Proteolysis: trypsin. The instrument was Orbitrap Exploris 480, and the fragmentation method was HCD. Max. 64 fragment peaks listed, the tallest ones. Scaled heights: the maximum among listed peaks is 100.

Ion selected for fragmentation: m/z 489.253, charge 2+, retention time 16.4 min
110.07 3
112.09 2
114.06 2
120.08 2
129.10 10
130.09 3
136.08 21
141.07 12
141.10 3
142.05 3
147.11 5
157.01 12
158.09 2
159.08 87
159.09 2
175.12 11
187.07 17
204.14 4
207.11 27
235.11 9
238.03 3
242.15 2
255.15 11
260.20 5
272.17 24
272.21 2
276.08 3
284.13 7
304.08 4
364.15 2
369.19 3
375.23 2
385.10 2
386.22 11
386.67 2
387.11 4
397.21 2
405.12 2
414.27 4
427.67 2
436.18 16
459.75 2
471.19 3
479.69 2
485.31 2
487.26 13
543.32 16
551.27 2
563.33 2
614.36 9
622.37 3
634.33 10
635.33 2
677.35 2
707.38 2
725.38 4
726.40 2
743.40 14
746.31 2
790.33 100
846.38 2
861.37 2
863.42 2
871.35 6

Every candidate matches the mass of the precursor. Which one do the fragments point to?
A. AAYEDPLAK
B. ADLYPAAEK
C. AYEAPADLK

Final answer: C, AYEAPADLK. Matched b and y ions by option: 2 for A, 2 for B and 8 for C.

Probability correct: 0.99
Assigned peaks: 147.11 [y1 +K], 260.20 [y2 +L], 375.23 [y3 +D], 543.32 [y5 +PA], 614.36 [y6 +A], 743.40 [y7 +E], 235.11 [b2 +AY], 364.15 [b3 +E], 129.10 [y1-H2O], 130.09 [y1-NH3], 725.38 [y7-H2O], 207.11 [a2], 284.13 [internal-PAD], 136.08 [immonium Y]